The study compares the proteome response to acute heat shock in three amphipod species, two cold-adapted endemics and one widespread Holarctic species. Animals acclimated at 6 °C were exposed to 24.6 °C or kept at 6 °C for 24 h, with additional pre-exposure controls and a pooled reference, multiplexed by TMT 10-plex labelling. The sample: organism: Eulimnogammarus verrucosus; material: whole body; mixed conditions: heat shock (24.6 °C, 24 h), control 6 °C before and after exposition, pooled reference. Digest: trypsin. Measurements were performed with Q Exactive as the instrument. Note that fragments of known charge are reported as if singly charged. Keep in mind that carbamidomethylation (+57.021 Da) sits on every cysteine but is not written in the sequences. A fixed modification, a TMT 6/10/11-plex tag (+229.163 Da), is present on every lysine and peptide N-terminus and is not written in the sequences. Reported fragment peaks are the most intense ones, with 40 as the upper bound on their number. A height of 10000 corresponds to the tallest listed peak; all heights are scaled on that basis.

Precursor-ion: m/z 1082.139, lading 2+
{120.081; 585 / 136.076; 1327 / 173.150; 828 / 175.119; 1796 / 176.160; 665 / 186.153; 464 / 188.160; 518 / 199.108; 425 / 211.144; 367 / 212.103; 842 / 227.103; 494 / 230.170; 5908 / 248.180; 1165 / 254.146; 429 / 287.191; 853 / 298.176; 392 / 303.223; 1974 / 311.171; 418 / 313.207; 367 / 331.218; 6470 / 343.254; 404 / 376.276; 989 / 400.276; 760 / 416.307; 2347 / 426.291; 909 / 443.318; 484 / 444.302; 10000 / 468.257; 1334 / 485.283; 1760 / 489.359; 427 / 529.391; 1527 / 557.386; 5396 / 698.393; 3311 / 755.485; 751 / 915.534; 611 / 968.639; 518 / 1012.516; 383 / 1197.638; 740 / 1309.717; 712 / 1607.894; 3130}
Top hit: TLLPTVLALAQDNVPNVR
Certainty: 99%
Next best: none
Modifications: only the fixed ones
Explained intensity: 75%
Observed mass: 2162.263 Da
Order not shown by the fragments: P4-T5, L7-L9, A10-D12, N13-V14, P15-V17
Assignments: 175.12 -> y1 | 199.11 -> int. PT | 211.14 -> int. LP | 212.10 -> int. PN | 230.17 -> whole tag | 298.18 -> int. PTV | 303.22 -> a1 | 311.17 -> int. NVP | 331.22 -> b1 | 416.31 -> a2 | 426.29 -> b2-H2O | 444.30 -> b2 | 468.26 -> y4-NH3 | 485.28 -> y4 | 529.39 -> a3 | 557.39 -> b3 | 698.39 -> y6 | 755.49 -> b5 | 1012.52 -> y9 | 1309.72 -> y12